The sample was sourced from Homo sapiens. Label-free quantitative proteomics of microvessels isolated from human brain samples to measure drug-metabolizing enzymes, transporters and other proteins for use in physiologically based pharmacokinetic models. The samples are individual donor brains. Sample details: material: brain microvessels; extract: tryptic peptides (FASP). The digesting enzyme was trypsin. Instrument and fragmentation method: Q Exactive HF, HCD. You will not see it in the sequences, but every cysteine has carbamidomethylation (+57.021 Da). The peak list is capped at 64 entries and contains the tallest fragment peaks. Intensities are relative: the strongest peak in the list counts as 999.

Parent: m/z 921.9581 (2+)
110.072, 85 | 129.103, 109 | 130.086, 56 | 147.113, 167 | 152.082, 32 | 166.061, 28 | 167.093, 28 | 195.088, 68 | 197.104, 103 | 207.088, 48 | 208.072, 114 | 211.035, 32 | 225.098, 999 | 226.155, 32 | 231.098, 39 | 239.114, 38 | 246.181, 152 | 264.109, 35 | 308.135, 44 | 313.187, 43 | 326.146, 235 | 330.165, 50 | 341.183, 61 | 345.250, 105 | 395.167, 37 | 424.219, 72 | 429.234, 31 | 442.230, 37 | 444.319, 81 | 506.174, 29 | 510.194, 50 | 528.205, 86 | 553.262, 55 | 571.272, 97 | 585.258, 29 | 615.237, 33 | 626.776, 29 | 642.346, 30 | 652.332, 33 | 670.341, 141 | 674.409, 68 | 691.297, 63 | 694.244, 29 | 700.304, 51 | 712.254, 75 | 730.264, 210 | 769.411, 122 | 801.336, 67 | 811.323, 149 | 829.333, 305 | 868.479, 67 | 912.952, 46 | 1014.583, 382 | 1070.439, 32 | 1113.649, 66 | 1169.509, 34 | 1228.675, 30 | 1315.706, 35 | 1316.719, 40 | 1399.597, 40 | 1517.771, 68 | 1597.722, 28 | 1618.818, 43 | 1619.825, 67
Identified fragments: y1 (147.113) | y2 (246.181) | y3 (345.250) | y4 (444.319) | y6 (674.409) | y10 (1014.583) | y11 (1113.649) | y12 (1228.675) | y13 (1315.706) | y15 (1517.771) | y16 (1618.818) | b2 (225.098) | b3 (326.146) | b5 (528.205) | b6 (615.237) | b7 (730.264) | b8 (829.333) | b11 (1070.439) | b12 (1169.509) | b12++ (585.258) | b14 (1399.597) | b14++ (700.304) | b16 (1597.722) | y1-H2O (129.103) | y1-NH3 (130.086) | b2-H2O (207.088) | b3-H2O (308.135) | b4-H2O (395.167) | b5-H2O (510.194) | b7-H2O (712.254) | b8-H2O (811.323) | b13-H2O++ (626.776) | b14-H2O++ (691.297) | a2 (197.104) | a8 (801.336) | precursor-H2O++ (912.952) | int. TE (231.098) | int. HT (239.114) | int. VTE (330.165) | int. VPSG (341.183) | int. VTEV (429.234) | int. PSGVT (442.230) | int. PSGVTE (571.272) | imm H (110.072) | y13 isotope (1316.719) | y16 isotope (1619.825)
Putative peptide: SHTSDSDVPSGVTEVVVK (prob. 0.99)
Modifications: none
Chemical formula: C77H127N21O31
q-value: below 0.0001
Taxon: Homo sapiens
Order not fixed by the main ion series: S1-H2, S4-D5, P9-G11, T13-E14